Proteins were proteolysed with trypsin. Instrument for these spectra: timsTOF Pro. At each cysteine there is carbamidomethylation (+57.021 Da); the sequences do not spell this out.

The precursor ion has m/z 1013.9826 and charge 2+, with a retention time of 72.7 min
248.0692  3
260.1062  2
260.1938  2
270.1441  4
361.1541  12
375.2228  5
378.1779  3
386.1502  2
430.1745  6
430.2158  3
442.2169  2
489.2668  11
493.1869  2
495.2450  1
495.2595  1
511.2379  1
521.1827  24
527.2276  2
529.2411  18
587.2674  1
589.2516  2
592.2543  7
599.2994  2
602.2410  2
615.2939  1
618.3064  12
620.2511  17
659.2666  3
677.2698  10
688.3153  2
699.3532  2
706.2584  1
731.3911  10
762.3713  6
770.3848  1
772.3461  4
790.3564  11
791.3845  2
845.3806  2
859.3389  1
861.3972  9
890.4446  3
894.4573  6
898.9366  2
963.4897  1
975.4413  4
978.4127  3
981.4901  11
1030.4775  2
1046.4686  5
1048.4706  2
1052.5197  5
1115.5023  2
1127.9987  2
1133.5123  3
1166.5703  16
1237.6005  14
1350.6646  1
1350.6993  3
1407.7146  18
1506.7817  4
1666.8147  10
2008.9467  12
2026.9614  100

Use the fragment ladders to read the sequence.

The precursor sits at m/z 1013.9826 with charge 2+, so the neutral mass is 2025.951 Da.

The y ions, taken from the C-terminus, build up from water plus a proton (19.018):
y2 260.1938: +241.1760 = a gap that could be K + L/I
y3 375.2228: +115.0290 = D
y4 489.2668: +114.0440 = N
y5 618.3064: +129.0396 = E
y6 731.3911: +113.0847 = L/I
y7 894.4573: +163.0662 = Y
y8 981.4901: +87.0328 = S
y9 1052.5197: +71.0296 = A
y10 1166.5703: +114.0506 = N
y11 1237.6005: +71.0302 = A
y12 1350.6993: +113.0988 = L/I
y13 1407.7146: +57.0153 = G
y14 1506.7817: +99.0671 = V
y15 1666.8147: +160.0330 = C(+57.02)
Remainder from the last y ion to MH+: 360.14 = a gap (residues unknown)

In the b series, reading runs from the N-terminus and begins at a proton (1.007):
b2 248.0692: +247.0619 = a gap that could be C(+57.02) + S
b3 361.1541: +113.0849 = L/I
b4 521.1827: +160.0286 = C(+57.02)
b5 620.2511: +99.0684 = V
b6 677.2698: +57.0187 = G
b7 790.3564: +113.0866 = L/I
b8 861.3972: +71.0408 = A
b9 975.4413: +114.0441 = N
b10 1046.4686: +71.0273 = A
b11 1133.5123: +87.0437 = S

That gives {247.0619}LCVGLANASYLEND{241.1760}; these steps do not settle the rest. Any L could be I.

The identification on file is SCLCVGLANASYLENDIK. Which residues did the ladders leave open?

247.0619: SC[Carbamidomethyl], 247.063 by calculation
241.1760: IK, 241.179 by calculation
Peptide mass: 2025.950 Da (calculated).

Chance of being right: 99%
Peak annotations:
- y2, 260.1938
- y3, 375.2228
- y4, 489.2668
- y5, 618.3064
- y6, 731.3911
- y7, 894.4573
- y8, 981.4901
- y9, 1052.5197
- y10, 1166.5703
- y11, 1237.6005
- y12, 1350.6993
- y13, 1407.7146
- y14, 1506.7817
- y15, 1666.8147
- y16++, 890.4446
- b2, 248.0692
- b3, 361.1541
- b4, 521.1827
- b5, 620.2511
- b6, 677.2698
- b7, 790.3564
- b8, 861.3972
- b9, 975.4413
- b10, 1046.4686
- b11, 1133.5123
- y8-H2O, 963.4897
- b5-H2O, 602.2410
- b6-H2O, 659.2666
- b7-H2O, 772.3461
- b11-H2O, 1115.5023
- a4, 493.1869
- a5, 592.2543
- parent, 2026.9614
- internal CV, 260.1062